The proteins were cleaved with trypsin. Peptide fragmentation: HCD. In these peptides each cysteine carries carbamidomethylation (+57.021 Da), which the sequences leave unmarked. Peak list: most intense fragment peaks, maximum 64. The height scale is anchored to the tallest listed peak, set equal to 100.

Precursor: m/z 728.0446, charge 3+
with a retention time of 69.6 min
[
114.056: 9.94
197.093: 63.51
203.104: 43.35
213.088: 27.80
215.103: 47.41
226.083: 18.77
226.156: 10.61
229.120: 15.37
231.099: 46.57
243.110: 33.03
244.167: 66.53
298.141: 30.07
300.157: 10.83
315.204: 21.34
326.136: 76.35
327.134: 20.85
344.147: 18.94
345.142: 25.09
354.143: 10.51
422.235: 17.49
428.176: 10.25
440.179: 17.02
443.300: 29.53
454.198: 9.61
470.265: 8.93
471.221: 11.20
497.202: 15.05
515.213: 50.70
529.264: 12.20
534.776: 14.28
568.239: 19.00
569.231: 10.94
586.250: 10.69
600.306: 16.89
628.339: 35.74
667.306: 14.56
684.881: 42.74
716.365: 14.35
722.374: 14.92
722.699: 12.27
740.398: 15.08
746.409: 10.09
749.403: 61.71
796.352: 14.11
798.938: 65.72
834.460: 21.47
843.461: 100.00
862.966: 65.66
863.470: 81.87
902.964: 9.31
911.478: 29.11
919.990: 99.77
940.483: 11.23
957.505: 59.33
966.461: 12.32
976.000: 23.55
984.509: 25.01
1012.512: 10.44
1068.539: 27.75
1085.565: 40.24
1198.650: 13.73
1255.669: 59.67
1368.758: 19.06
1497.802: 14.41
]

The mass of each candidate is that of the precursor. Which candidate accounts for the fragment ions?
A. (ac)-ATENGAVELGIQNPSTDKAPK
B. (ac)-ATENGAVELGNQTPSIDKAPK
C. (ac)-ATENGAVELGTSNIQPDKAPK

It's A: (ac)-ATENGAVELGIQNPSTDKAPK. In terms of matched b and y ions, the counts are 25 for A, 20 for B and 20 for C.

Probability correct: 99%
Fragment matches:
y2 244.167
y3 315.204
y4 443.300
y7 746.409
y8 843.461
y8^2+ 422.235
y9 957.505
y10 1085.565
y11 1198.650
y12 1255.669
y12^2+ 628.339
y13 1368.758
y13^2+ 684.881
y14 1497.802
y14^2+ 749.403
y15^2+ 798.938
y16^2+ 834.460
y17^2+ 862.966
y18^2+ 919.990
y19^2+ 984.509
b1 114.056
b2 215.103
b3 344.147
b5 515.213
b6 586.250
y2-H2O 226.156
y9-NH3 940.483
y10-NH3 1068.539
y10-NH3^2+ 534.776
y14-H2O^2+ 740.398
y18-NH3^2+ 911.478
y19-NH3^2+ 976.000
b2-H2O 197.093
b3-H2O 326.136
b4-H2O 440.179
b5-H2O 497.202
b6-H2O 568.239
b7-H2O 667.306
b8-H2O 796.352
b10-H2O 966.461
int. TE-CO 203.104
int. TE-H2O 213.088
int. VE 229.120
int. TE 231.099
int. QN 243.110
int. AVE 300.157
int. TEN-H2O 327.134
int. TEN 345.142
int. PSTDK 529.264
int. PSTDKA 600.306
y17^2+ isotope 863.470